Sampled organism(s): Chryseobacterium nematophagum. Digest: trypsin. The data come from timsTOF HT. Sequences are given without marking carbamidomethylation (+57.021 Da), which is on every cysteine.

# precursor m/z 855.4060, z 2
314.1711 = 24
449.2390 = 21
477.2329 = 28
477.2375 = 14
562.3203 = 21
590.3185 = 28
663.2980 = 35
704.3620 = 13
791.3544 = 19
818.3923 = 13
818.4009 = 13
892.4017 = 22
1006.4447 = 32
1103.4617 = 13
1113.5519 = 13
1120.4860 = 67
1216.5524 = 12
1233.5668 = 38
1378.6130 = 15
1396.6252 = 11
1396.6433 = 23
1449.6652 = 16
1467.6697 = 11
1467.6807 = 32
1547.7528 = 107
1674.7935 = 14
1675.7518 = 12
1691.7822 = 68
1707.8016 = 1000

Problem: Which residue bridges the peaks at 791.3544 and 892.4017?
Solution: A difference of 101.0473 is observed; it matches threonine (T), residue mass 101.0477.

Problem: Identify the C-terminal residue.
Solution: It is lysine (K).

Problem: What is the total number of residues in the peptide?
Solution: The peptide has 16 residues.

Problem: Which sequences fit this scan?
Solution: LEAYINNTQN(deam)GGSAEK
Posterior probability: 0.85
Alternatives: nothing close

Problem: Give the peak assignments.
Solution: y(7) at 663.2980 | y(8) at 791.3544 | y(9) at 892.4017 | y(10) at 1006.4447 | y(11) at 1120.4860 | y(12) at 1233.5668 | y(13) at 1396.6252 | y(14) at 1467.6697 | b(3) at 314.1711 | b(4) at 477.2329 | b(5) at 590.3185 | b(6) at 704.3620 | b(7) at 818.4009 | y(11)-NH3 at 1103.4617 | y(12)-NH3 at 1216.5524 | y(13)-H2O at 1378.6130 | y(14)-H2O at 1449.6652 | a(4) at 449.2390 | a(5) at 562.3203

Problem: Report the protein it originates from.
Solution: Uncharacterized protein (D1631_12370, A0A3M7TGM6), residues 592 to 607 (not unique: other genes encoding it, 1).